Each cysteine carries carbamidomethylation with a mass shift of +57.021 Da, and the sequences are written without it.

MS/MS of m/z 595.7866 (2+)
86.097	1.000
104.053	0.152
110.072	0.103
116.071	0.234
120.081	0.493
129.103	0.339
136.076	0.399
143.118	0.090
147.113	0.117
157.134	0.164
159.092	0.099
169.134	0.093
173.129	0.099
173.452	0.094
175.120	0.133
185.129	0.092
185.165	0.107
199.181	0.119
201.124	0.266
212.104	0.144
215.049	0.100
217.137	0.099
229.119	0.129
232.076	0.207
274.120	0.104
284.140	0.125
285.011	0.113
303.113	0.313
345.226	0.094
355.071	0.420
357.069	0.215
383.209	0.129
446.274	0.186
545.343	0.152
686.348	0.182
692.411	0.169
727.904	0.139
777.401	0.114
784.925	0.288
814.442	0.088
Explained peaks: y1 at 116.071, b2 at 232.076, b3 at 303.113, y2-H2O at 212.104, PWV internal at 383.209, imm L/I at 86.097, imm Y at 136.076, imm W at 159.092
Leading candidate: ACAIPWVYNP
P(correct): 0.25
Observed mass: 1189.559 Da

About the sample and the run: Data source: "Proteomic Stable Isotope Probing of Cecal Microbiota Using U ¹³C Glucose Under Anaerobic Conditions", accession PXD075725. Experimental condition: organism: mouse cecal microbiota; treatment: 100% U-13C glucose labelling; medium: deoxygenated M9 medium with 0.3 g/L sodium thioglycolate; setting: anaerobic incubation. Digestion protease: trypsin. Fragmentation by HCD; spectra measured on Orbitrap Fusion Lumos.